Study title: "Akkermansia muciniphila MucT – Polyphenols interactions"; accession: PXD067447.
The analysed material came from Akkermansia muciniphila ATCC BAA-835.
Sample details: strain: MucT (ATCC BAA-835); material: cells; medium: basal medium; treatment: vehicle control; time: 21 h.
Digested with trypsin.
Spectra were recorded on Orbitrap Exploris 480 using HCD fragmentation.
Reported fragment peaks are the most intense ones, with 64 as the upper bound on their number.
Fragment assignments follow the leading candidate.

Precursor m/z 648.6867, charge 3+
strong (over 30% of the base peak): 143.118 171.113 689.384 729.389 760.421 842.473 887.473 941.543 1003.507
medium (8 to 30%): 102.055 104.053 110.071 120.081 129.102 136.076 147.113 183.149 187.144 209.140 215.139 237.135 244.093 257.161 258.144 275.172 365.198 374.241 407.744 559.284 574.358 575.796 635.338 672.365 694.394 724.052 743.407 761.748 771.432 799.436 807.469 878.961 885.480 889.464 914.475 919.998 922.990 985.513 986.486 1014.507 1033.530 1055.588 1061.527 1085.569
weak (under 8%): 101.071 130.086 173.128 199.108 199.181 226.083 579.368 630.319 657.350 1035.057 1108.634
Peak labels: y1 +K = 147.113, y2 +Q = 275.172, y3 +V = 374.241, y5 +SL = 574.358, y6 +D = 689.384, y7 +A = 760.421, y8 +E = 889.464, y9 +N = 1003.507, y16(2+) = 887.473, y17(2+) +A = 922.990, b2 +VA = 171.113, b3 +S = 258.144, b7 = 729.389, b7(2+) = 365.198, b8 +I = 842.473, b9 +V = 941.543, b10 +N = 1055.588, y1-H2O = 129.102, y1-NH3 = 130.086, y2-H2O = 257.161, y9-NH3 = 986.486, y16-NH3(2+) = 878.961, y17-NH3(2+) = 914.475, a2 = 143.118, internal-NE-H2O = 226.083, internal-NE = 244.093, Imm-Q = 101.071, Imm-E = 102.055
Ranking:
* VASSRLDIVNEADSLVQK - 99%
PTMs: none
Matched intensity: 64%
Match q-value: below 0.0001
Protein: Uncharacterized protein (Amuc_0164, B2ULW4)
Protein positions: 3-20
Protein's organism: Akkermansia muciniphila
Stretches of unproven order: S4-D7, S14-L15